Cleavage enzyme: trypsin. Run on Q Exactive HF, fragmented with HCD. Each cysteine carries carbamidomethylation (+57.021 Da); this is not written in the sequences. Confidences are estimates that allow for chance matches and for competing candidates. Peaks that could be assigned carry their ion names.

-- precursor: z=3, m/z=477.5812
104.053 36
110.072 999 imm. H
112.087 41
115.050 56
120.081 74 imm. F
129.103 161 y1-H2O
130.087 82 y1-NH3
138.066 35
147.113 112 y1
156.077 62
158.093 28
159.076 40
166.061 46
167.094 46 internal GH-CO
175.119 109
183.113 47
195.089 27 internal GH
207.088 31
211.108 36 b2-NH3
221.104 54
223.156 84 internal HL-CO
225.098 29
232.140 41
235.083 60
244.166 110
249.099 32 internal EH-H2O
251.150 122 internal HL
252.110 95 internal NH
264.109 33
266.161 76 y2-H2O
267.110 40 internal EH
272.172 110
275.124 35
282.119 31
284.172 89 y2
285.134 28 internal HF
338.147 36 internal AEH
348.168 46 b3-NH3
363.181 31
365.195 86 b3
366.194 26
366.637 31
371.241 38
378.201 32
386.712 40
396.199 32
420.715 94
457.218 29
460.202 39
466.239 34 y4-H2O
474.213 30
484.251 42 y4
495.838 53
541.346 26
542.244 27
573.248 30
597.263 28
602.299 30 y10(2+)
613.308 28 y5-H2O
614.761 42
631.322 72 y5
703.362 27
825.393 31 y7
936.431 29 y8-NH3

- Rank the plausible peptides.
  INHLQGHFAEHK - near certain, 99%

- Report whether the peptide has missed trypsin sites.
  No missed sites.